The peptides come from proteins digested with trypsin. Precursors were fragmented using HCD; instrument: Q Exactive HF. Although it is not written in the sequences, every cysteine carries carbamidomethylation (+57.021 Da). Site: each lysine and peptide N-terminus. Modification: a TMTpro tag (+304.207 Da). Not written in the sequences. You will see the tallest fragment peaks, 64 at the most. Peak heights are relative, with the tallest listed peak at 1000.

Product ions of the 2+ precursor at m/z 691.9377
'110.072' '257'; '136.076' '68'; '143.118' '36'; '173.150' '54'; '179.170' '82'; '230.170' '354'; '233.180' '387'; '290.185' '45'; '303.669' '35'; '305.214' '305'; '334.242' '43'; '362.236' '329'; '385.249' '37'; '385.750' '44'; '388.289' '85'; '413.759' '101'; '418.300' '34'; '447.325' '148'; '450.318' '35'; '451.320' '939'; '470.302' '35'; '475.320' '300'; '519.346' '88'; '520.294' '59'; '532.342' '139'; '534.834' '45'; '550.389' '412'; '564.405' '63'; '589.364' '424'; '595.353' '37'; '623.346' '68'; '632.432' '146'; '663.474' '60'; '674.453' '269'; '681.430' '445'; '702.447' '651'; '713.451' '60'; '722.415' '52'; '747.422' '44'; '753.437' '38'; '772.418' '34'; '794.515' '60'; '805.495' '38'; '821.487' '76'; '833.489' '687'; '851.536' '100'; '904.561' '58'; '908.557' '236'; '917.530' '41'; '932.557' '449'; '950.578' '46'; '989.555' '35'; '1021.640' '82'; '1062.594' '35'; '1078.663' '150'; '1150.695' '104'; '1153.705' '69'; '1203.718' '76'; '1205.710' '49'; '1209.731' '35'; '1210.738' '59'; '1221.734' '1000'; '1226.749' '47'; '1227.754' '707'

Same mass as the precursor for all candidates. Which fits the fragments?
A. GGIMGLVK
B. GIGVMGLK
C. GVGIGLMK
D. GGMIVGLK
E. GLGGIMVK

E: GLGGIMVK. The b and y ions that match come to 9 for A, 9 for B, 4 for C, 5 for D and 14 for E.

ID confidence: 0.99
Peak assignments: y1 (451.320) | y2 (550.389) | y3 (681.430) | y4 (794.515) | y5 (851.536) | y6 (908.557) | y7 (1021.640) | b1 (362.236) | b2 (475.320) | b3 (532.342) | b4 (589.364) | b5 (702.447) | b6 (833.489) | b7 (932.557) | a1 (334.242) | a2 (447.325) | a5 (674.453) | a6 (805.495) | a7 (904.561) | intact tag (305.214)